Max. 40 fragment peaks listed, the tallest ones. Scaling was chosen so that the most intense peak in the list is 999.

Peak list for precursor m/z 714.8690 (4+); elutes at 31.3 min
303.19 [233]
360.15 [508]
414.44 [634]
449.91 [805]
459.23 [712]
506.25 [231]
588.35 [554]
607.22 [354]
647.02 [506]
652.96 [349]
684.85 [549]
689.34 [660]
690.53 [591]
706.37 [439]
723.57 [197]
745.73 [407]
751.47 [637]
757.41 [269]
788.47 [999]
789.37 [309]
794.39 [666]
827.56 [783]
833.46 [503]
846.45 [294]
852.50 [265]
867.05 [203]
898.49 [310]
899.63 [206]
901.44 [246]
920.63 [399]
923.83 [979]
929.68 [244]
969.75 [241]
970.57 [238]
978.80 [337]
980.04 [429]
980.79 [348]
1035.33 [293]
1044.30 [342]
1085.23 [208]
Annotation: {"303.19": "y2", "360.15": "y3", "459.23": "y4", "588.35": "y5", "689.34": "y6", "788.47": "y7", "901.44": "y8", "923.83": "y16^2", "980.04": "y17^2", "1044.30": "y19^2", "827.56": "b7", "898.49": "b8", "506.25": "b9^2", "978.80": "b17^2", "969.75": "b17-18^2", "1035.33": "b18^2 or y19-18^2", "789.37": "y7+i", "899.63": "b8+i"}
Rank 1: (+229.16)-GALNGQGALNSQEEEEVIVTEVGQR
Confidence in the match: probable
Mods: a TMT 6/10/11-plex tag on the N-terminus | Precursor mass error: +0.2 ppm | Explained intensity: 48% | Cleavages seen: 11 of 24 | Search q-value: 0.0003 | Species: Homo sapiens | Precursor neutral mass: 2855.447 Da | Residues the ladder does not order: G1-Q6, N10-V17, Q24-R25

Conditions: The sample originates from Homo sapiens. Recorded for this sample: material: cell line lysate. Protein cleavage by trypsin. These are CID spectra acquired on Orbitrap Fusion. Fragment tolerance: 0.5 m/z.